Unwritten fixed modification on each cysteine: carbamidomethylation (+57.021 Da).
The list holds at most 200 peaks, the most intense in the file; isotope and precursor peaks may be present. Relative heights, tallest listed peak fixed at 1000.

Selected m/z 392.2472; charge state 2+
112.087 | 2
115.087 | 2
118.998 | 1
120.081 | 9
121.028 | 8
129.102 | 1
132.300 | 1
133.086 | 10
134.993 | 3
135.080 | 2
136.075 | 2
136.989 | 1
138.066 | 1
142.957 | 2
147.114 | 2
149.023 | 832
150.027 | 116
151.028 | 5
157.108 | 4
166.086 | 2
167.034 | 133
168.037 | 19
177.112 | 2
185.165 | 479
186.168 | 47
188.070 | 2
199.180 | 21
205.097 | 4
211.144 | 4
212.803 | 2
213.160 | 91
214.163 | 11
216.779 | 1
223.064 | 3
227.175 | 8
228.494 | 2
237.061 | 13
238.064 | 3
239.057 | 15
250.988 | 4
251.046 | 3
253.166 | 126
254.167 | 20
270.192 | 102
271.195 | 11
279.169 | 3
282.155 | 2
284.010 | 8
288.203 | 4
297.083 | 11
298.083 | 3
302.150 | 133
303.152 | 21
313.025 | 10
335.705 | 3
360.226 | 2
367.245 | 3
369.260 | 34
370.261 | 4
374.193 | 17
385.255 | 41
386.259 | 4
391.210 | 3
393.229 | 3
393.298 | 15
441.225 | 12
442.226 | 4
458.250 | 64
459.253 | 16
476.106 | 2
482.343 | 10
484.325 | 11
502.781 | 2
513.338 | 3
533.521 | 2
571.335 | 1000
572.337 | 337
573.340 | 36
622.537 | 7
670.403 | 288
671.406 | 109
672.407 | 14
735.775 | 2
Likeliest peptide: LVLRPW, very high, 98%
Mods: none
Molecular formula: C39H62N10O7
Calculated monoisotopic mass: 782.4803 Da
Share of listed intensity explained: 65%
Backbone bonds with an ion: 5 of 5
From protein: Adrenocortical dysplasia protein homolog (ACD, Q96AP0)
Species: Homo sapiens
Observed mass: 782.480 Da
Interpreted peaks: y(1) at 205.10 | y(2) at 302.15 | y(3) at 458.25 | y(4) at 571.34 | y(5) at 670.40 | y(5)++ at 335.71 | b(2) at 213.16 | b(4) at 482.34 | y(3)-NH3 at 441.23 | a(2) at 185.17 | LR internal at 270.19 | LRP internal at 367.25 | VLR internal at 369.26 | imm(R-NH3) at 112.09 | a(2) M+1 at 186.17 | b(2) M+1 at 214.16 | LR internal M+1 at 271.20 | y(2) M+1 at 303.15 | VLR internal M+1 at 370.26 | y(3)-NH3 M+1 at 442.23 | y(3) M+1 at 459.25 | y(4) M+1 at 572.34 | y(4) M+2 at 573.34 | y(5) M+1 at 671.41 | y(5) M+2 at 672.41

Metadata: Derived from Homo sapiens. Method used for fragmentation: HCD.